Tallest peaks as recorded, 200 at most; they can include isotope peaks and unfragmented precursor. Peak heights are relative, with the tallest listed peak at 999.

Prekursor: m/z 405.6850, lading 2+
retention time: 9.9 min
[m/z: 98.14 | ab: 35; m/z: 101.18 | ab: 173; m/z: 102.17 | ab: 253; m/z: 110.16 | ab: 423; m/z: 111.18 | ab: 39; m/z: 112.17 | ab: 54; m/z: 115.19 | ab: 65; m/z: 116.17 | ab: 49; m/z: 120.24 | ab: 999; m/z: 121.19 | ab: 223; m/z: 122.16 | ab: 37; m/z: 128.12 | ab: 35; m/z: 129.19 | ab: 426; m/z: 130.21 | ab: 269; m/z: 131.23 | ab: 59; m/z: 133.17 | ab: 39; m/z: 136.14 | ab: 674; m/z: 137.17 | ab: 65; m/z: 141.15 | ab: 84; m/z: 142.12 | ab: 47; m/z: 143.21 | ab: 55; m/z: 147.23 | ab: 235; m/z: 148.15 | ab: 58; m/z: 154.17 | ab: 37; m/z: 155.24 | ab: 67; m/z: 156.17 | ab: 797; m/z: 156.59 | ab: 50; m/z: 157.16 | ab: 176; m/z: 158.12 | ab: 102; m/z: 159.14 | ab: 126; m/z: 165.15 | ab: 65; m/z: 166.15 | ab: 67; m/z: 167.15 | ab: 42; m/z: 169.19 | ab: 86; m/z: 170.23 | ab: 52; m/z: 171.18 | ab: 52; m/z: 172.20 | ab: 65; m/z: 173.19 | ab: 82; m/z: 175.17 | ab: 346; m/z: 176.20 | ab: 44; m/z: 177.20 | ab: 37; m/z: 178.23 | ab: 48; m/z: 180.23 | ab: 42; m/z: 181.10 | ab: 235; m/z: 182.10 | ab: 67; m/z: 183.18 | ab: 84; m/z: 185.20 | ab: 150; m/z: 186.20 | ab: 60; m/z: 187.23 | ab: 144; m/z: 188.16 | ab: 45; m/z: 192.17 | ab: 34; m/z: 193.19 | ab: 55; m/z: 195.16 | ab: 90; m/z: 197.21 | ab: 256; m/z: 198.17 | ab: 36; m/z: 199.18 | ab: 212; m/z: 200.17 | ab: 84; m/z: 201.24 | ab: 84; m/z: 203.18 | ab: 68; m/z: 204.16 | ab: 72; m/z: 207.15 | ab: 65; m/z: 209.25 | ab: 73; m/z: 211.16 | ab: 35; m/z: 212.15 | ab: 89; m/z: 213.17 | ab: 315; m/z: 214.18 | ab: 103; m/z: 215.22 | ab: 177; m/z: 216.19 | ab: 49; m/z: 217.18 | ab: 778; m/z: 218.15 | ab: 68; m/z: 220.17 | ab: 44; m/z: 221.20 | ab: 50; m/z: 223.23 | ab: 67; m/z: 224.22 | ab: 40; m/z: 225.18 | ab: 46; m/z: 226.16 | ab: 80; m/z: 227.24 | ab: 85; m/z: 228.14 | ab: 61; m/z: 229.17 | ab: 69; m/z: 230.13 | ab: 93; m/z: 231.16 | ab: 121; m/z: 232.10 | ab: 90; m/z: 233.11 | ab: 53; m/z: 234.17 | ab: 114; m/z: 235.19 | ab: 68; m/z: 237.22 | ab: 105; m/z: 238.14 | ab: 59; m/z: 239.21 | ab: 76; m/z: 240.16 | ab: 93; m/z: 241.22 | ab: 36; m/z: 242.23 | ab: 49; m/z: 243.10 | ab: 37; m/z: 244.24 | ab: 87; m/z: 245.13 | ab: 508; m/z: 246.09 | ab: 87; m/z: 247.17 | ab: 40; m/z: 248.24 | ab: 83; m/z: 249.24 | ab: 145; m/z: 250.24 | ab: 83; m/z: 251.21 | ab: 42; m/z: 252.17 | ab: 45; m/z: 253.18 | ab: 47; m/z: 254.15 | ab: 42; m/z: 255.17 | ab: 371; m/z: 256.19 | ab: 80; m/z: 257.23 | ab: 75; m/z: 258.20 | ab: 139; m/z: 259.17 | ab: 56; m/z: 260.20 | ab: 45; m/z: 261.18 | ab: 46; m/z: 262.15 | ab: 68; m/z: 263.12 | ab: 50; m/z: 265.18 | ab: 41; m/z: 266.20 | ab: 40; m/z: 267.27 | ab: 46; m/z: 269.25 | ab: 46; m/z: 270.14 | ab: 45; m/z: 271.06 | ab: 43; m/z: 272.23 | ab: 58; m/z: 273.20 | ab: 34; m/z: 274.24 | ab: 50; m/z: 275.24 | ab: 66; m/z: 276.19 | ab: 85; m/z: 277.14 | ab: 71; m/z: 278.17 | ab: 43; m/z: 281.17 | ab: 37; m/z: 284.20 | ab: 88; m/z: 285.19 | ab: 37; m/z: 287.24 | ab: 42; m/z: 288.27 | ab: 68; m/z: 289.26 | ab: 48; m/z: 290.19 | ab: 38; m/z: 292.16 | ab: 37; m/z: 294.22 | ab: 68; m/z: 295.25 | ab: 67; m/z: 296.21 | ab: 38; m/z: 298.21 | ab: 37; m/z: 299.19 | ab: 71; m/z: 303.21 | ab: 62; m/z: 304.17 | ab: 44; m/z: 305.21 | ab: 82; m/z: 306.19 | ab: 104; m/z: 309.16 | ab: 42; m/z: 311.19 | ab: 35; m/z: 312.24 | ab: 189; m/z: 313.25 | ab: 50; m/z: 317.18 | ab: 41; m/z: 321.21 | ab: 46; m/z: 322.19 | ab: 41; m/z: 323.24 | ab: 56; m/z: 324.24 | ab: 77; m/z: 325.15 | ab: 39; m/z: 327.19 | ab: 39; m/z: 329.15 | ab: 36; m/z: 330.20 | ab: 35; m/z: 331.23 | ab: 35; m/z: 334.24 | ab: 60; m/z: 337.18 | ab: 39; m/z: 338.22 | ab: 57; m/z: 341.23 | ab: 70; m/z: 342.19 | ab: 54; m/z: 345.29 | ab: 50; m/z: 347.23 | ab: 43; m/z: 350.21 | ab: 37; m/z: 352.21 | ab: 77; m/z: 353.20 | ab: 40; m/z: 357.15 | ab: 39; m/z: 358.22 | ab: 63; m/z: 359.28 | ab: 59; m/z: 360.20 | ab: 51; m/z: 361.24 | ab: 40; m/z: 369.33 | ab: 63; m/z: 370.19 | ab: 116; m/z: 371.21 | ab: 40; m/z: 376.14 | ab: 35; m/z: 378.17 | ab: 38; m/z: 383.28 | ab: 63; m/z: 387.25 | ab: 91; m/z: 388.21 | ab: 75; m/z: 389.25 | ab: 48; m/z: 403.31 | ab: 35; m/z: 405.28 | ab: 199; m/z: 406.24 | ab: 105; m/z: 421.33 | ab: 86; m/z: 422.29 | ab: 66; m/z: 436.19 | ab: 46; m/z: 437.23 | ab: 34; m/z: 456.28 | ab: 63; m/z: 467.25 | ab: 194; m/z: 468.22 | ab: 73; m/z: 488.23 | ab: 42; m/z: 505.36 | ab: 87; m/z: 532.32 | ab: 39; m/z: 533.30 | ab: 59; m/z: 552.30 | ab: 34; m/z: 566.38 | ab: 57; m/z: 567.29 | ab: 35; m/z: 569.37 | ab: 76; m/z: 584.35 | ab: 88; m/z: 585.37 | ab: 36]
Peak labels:
  156.17 y1
  217.18 a2
  245.13 b2
  110.16 imm H
  255.17 y2
  467.25 y4
  370.19 y3
  468.22 y4 iso1
  371.21 y3 iso1
Candidates: {"DEVPDVH": 0.95}
Formula: C34H51N9O14 | Monoisotopic mass: 809.3555 Da | Matched intensity: 17% | Bond coverage: 5 of 6 | Source protein: Larval-specific very high density lipoprotein precursor (726182, A0A7M6UWP8) | Residues: 1496-1502 | Neutral mass: 809.355 Da | Order not shown by the fragments: D1-E2

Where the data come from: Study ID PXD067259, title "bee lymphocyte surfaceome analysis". Origin (species): Apis mellifera. The sample: material: hemocytes; extract: cell-surface tryptic shaving peptides. Digestion enzyme: trypsin. For these measurements the instrument was Orbitrap Exploris 240 and fragmentation was done by HCD. Fragments were measured at unit resolution, so match them within 0.5 m/z.